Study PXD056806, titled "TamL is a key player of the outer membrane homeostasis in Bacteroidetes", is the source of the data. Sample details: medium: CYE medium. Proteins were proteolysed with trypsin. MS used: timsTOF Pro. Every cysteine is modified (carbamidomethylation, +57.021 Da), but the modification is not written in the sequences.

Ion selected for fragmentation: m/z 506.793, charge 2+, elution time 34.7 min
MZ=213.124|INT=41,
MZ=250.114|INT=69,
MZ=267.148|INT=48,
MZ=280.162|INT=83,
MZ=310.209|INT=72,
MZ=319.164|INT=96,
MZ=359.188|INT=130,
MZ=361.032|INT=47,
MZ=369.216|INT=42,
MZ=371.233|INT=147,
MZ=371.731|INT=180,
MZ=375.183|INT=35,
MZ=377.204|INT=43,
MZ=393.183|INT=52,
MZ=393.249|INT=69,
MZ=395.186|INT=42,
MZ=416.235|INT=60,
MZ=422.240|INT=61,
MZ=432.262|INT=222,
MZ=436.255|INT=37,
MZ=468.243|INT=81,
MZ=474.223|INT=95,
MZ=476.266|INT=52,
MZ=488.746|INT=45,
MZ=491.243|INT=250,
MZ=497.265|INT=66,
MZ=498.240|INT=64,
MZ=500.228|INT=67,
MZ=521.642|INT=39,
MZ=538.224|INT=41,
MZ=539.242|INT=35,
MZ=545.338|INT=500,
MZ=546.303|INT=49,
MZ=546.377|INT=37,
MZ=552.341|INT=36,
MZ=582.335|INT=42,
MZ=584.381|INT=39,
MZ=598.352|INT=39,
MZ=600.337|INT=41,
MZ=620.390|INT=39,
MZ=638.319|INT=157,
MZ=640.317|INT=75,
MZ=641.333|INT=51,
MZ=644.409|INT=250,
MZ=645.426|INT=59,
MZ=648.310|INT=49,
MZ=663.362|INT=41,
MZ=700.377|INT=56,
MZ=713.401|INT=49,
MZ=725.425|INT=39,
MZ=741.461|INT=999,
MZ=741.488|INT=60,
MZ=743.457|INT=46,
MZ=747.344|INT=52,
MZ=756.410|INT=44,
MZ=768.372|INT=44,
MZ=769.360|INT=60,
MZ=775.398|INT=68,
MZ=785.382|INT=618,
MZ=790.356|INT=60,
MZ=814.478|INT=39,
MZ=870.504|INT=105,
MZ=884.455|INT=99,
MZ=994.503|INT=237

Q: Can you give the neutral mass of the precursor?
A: Multiplying (m/z − 1.00728) by 2 gives a neutral mass of 1011.571 Da.

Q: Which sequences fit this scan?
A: {"AAEPVIIGSR": "99%"}

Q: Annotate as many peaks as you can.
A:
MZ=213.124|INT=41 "?",
MZ=250.114|INT=69 "?",
MZ=267.148|INT=48 "?",
MZ=280.162|INT=83 "?",
MZ=310.209|INT=72 "?",
MZ=319.164|INT=96 "?",
MZ=359.188|INT=130 "?",
MZ=361.032|INT=47 "?",
MZ=369.216|INT=42 "?",
MZ=371.233|INT=147 "y7^2",
MZ=371.731|INT=180 "?",
MZ=375.183|INT=35 "?",
MZ=377.204|INT=43 "?",
MZ=393.183|INT=52 "?",
MZ=393.249|INT=69 "?",
MZ=395.186|INT=42 "?",
MZ=416.235|INT=60 "?",
MZ=422.240|INT=61 "?",
MZ=432.262|INT=222 "y4",
MZ=436.255|INT=37 "?",
MZ=468.243|INT=81 "b5",
MZ=474.223|INT=95 "?",
MZ=476.266|INT=52 "?",
MZ=488.746|INT=45 "?",
MZ=491.243|INT=250 "?",
MZ=497.265|INT=66 "?",
MZ=498.240|INT=64 "?",
MZ=500.228|INT=67 "?",
MZ=521.642|INT=39 "?",
MZ=538.224|INT=41 "?",
MZ=539.242|INT=35 "?",
MZ=545.338|INT=500 "y5",
MZ=546.303|INT=49 "?",
MZ=546.377|INT=37 "?",
MZ=552.341|INT=36 "?",
MZ=582.335|INT=42 "?",
MZ=584.381|INT=39 "?",
MZ=598.352|INT=39 "?",
MZ=600.337|INT=41 "?",
MZ=620.390|INT=39 "?",
MZ=638.319|INT=157 "?",
MZ=640.317|INT=75 "?",
MZ=641.333|INT=51 "?",
MZ=644.409|INT=250 "y6",
MZ=645.426|INT=59 "?",
MZ=648.310|INT=49 "?",
MZ=663.362|INT=41 "?",
MZ=700.377|INT=56 "?",
MZ=713.401|INT=49 "?",
MZ=725.425|INT=39 "?",
MZ=741.461|INT=999 "y7",
MZ=741.488|INT=60 "?",
MZ=743.457|INT=46 "?",
MZ=747.344|INT=52 "?",
MZ=756.410|INT=44 "?",
MZ=768.372|INT=44 "?",
MZ=769.360|INT=60 "?",
MZ=775.398|INT=68 "?",
MZ=785.382|INT=618 "?",
MZ=790.356|INT=60 "?",
MZ=814.478|INT=39 "?",
MZ=870.504|INT=105 "y8",
MZ=884.455|INT=99 "?",
MZ=994.503|INT=237 "?"
Probably mixed in: QVFFNETK/2 at m/z 506.76, with 377.204 [y3], 491.243 [y4], 638.319 [y5], 785.382 [y6], 884.455 [y7]